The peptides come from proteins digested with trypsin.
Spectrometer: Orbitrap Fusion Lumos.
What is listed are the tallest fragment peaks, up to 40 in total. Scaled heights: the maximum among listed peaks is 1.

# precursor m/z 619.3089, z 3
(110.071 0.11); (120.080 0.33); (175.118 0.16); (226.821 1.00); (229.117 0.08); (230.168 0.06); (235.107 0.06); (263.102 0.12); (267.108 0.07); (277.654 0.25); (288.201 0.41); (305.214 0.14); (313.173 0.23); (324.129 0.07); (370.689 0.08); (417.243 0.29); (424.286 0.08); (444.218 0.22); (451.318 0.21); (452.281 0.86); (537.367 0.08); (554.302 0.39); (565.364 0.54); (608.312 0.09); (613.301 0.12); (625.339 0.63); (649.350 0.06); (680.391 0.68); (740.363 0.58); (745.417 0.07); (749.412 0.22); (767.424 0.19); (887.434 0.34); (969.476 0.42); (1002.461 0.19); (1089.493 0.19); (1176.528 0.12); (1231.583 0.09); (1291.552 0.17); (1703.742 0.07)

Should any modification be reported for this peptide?
Yes. Modification list: a TMTpro tag on the N-terminus.

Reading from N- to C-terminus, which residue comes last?
Arginine, written R.

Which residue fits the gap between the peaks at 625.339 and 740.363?
Difference 115.024, in line with aspartate (D) (residue mass 115.027).

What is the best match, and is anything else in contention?
[TMTpro]-FIDSSDFDAHEIR (99%)

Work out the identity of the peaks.
175.118,y1
288.201,y2
417.243,y3
554.302,y4
277.654,y4++
625.339,y5
313.173,y5++
740.363,y6
370.689,y6++
887.434,y7
444.218,y7++
1002.461,y8
1089.493,y9
1176.528,y10
1291.552,y11
452.281,b1
565.364,b2
680.391,b3
767.424,b4
969.476,b6
1231.583,b8
608.312,y5-NH3
749.412,b4-H2O
424.286,a1
537.367,a2
613.301,precursor-H2O+++
229.117,int(ID)
235.107,int(DF-CO)
263.102,int(DF)
267.108,int(HE)
324.129,int(DAH)
110.071,H immonium
120.080,F immonium
305.214,tag ion

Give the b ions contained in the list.
b1, b2, b3, b4, b6 and b8.

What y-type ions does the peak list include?
y1, y2, y3, y4, y5, y6, y7, y8, y9, y10 and y11.